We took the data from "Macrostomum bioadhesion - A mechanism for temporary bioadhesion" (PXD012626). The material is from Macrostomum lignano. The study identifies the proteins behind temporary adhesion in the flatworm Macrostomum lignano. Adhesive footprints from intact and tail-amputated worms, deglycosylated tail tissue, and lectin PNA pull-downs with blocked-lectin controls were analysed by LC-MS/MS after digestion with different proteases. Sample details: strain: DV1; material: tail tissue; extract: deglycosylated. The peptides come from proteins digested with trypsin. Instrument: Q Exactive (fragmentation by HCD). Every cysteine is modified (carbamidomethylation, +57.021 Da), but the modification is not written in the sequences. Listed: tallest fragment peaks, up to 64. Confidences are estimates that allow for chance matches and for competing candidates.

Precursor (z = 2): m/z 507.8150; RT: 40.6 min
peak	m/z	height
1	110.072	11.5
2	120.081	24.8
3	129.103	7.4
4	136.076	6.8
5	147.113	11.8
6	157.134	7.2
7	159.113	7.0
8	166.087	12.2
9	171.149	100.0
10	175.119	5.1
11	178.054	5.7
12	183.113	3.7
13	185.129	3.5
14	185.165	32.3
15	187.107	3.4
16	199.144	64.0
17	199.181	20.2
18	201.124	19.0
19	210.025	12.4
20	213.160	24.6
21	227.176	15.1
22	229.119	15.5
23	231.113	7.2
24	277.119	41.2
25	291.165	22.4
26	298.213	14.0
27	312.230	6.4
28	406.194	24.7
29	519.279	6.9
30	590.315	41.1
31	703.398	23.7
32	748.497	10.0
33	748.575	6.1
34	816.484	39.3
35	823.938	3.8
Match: VVLLAIDGSK (0.99)
Elemental formula: C46H83N11O14; Mass error: +3.3 ppm; Backbone bonds with an ion: 7 of 9; Order taken from the database: G8-S9
Marked peaks:
129.103 y1-H2O
147.113 y1
157.134 int(LA-CO)
171.149 a2
185.129 int(LA)
185.165 int(VL-CO)
199.144 b2
199.181 int(LL-CO)
201.124 int(ID-CO)
213.160 int(VL)
227.176 int(LL)
229.119 int(ID)
291.165 y3
298.213 int(LLA)
312.230 b3
406.194 y4
519.279 y5
590.315 y6
703.398 y7
816.484 y8